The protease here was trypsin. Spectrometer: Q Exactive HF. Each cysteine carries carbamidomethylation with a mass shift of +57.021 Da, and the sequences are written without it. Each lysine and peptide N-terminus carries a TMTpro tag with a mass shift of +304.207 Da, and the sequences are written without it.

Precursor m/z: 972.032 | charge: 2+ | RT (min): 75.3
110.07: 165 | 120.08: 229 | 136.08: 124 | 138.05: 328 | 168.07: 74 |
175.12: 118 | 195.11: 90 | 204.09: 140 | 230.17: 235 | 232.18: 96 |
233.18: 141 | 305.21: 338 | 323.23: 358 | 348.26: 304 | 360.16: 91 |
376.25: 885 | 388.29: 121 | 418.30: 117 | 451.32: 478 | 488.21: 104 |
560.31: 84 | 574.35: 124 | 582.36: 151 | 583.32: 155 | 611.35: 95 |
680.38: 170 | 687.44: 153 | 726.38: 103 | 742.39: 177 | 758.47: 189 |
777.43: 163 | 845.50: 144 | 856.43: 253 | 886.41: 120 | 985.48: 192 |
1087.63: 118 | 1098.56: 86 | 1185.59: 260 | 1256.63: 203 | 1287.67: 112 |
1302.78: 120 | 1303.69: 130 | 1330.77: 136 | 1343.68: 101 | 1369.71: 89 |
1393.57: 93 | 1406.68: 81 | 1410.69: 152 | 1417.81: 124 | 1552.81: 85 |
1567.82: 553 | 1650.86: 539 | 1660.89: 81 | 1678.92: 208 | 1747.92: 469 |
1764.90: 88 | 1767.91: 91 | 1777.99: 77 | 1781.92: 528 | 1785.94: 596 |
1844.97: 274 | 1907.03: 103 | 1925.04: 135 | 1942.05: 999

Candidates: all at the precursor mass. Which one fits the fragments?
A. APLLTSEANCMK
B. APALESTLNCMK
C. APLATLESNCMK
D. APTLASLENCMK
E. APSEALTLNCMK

D (APTLASLENCMK). Count of matched b and y ions: 7 for A, 7 for B, 9 for C, 16 for D and 7 for E.

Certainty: secure, 99%
Matched peaks:
- 451.32: y1
- 582.36: y2
- 742.39: y3
- 856.43: y4
- 985.48: y5
- 1098.56: y6
- 1185.59: y7
- 1256.63: y8
- 1369.71: y9
- 1567.82: y11
- 376.25: b1
- 574.35: b3
- 687.44: b4
- 758.47: b5
- 845.50: b6
- 1087.63: b8
- 348.26: a1
- 305.21: intact tag